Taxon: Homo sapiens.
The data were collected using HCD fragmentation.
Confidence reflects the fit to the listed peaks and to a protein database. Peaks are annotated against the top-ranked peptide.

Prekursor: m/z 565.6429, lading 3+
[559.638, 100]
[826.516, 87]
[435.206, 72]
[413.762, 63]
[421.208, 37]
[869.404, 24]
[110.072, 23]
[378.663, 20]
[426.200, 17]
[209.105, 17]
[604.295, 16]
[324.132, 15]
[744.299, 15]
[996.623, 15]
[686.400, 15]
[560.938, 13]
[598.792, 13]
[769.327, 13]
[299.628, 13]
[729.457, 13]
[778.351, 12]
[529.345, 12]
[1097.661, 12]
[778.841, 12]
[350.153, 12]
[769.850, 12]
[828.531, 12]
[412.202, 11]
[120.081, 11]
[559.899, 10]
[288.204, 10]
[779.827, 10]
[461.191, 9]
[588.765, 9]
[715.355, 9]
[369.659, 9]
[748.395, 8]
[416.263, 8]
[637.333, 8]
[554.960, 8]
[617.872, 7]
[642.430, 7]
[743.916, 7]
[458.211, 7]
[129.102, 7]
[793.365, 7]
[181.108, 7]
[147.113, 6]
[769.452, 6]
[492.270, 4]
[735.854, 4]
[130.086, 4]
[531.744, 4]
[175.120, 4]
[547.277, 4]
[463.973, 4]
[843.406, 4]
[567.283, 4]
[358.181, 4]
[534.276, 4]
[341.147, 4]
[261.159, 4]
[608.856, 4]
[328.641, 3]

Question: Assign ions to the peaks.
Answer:
y1: 175.120
y3: 416.263
y4: 529.345
y5: 642.430
y6: 729.457
y7: 826.516
y7(2+): 413.762
y9: 996.623
y10: 1097.661
y11(2+): 617.872
y12(2+): 686.400
y13(2+): 743.916
b2: 209.105
b3: 324.132
b4: 461.191
b5(2+): 299.628
b6(2+): 350.153
b7(2+): 378.663
b8: 869.404
b8(2+): 435.206
b6-H2O(2+): 341.147
b7-H2O(2+): 369.659
b8-H2O(2+): 426.200
a2: 181.108
prec-H2O(3+): 559.638
immonium H: 110.072

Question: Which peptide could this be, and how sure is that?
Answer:
  HADHHTGLPSILLQR | secure

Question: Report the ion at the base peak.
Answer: That's prec-H2O(3+) at m/z 559.638, in other words the whole peptide after loss of water.

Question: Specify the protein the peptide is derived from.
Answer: Zinc phosphodiesterase ELAC protein 2 (ELAC2, Q9BQ52), residues 548 to 562.

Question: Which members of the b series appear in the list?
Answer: b2, b3, b4, b5, b6, b7 and b8.